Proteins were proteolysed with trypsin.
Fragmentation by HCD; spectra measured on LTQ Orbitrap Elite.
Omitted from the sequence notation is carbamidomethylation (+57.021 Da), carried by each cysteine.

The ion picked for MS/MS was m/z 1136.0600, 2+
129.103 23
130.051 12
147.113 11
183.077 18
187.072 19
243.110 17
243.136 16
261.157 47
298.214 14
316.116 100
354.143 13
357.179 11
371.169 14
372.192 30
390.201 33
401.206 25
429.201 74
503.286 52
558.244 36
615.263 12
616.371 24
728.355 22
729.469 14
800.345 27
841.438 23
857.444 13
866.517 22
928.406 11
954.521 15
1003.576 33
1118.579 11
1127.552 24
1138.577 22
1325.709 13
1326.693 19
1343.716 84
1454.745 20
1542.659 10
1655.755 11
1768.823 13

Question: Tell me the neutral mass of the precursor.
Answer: Applying (m/z − 1.00728) × 2 yields 2270.105 Da.

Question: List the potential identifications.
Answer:
1) (+42.01)-SADLENQQPQDHHLIIENK, 0.99

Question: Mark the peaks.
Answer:
| m/z | ion |
|---|---|
| 316.12 | b3 |
| 1343.72 | y11 |
| 429.20 | b4 |
| 503.29 | y4 |
| 261.16 | y2 |
| 558.24 | b5 |
| 390.20 | y3 |
| 1003.58 | y8 |
| 372.19 | y3-H2O |
| 800.35 | b7 |
| 401.21 | a4 |
| 616.37 | y5 |
| 1127.55 | p-NH3²⁺ |
| 129.10 | y1-H2O |
| 728.36 | int. PQDHHL |
| 866.52 | y7 |
| 1454.75 | y12-NH3 |
| 1326.69 | y11-NH3 |
| 187.07 | int. AD |
| 183.08 | b2-H2O |
| 243.11 | int. NQ |
| 243.14 | int. LE |
| 371.17 | int. NQQ |
| 1768.82 | b15 |
| 1325.71 | y11-H2O |
| 857.44 | y14²⁺ |
| 615.26 | int. PQDHH |
| 130.05 | b1 |
| 1655.76 | b14 |
| 928.41 | b8 |
| 357.18 | int. LEN |
| 147.11 | y1 |
| 1542.66 | b13 |